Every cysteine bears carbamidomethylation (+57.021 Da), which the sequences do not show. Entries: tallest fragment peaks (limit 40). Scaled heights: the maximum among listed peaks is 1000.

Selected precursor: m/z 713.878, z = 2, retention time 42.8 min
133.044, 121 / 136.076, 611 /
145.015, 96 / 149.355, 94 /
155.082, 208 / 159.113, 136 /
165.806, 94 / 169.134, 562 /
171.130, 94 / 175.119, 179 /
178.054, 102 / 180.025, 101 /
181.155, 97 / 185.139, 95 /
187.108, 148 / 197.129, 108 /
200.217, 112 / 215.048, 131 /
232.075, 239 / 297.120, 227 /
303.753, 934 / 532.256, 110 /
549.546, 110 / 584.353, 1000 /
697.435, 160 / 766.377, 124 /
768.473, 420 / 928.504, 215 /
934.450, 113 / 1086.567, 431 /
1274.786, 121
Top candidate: SVGPGTCALPLAQR
Probability: 99%
Monoisotopic mass: 1425.7398 Da
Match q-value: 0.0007
Source protein: Latent-transforming growth factor beta-binding protein 2 (LTBP2, A0A3Q2GXC3)
Protein positions: 671-684
Species: Equus caballus
Assigned peaks: 133.04 -> immonium C(cam); 159.11 -> a2; 175.12 -> y1; 187.11 -> b2; 584.35 -> y5; 697.44 -> y6; 768.47 -> y7; 928.50 -> y8; 1086.57 -> y10

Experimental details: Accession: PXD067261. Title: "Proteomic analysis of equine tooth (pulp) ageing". The sample comes from Equus caballus. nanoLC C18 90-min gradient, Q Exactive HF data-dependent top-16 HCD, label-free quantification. Sample details: material: dental pulp of cheek tooth; extract: guanidine hydrochloride extract. The digest was prepared with trypsin. Spectra from Q Exactive HF.